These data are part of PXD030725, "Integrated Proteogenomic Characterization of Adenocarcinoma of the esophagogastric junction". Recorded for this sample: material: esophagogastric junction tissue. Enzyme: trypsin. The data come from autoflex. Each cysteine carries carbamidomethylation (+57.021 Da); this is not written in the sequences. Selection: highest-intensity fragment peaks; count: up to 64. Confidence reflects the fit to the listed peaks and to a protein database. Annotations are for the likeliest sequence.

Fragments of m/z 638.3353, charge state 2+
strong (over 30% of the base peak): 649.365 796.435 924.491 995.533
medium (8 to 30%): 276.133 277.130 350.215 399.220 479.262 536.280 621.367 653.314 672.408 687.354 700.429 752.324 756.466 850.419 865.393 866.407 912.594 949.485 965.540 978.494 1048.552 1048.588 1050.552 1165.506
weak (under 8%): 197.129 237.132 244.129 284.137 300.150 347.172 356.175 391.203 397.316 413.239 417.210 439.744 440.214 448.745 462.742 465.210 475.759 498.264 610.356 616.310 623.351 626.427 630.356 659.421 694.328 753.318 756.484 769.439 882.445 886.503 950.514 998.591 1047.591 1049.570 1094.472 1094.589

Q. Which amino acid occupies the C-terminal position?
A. That is tyrosine (Y).

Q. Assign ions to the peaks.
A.
237.132  b_2
276.133  internal-FQ
347.172  internal-FQA
350.215  b_3
413.239  internal-LEGI
462.742  b_8^2
479.262  b_4
498.264  b_9^2
536.280  b_5
621.367  a_6
649.365  b_6
796.435  b_7
924.491  b_8
978.494  b_9-NH3
995.533  b_9
1094.589  b_10

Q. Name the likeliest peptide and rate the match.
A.
1. VHLEGIFQAVY, 99%

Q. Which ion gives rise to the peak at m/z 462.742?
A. What appears at m/z 462.742 is b_8^2, namely the first 8 residues (VHLEGIFQ), charge 2+.

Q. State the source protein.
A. Glycylpeptide N-tetradecanoyltransferase 1 (NMT1, P30419), residues 271 to 281.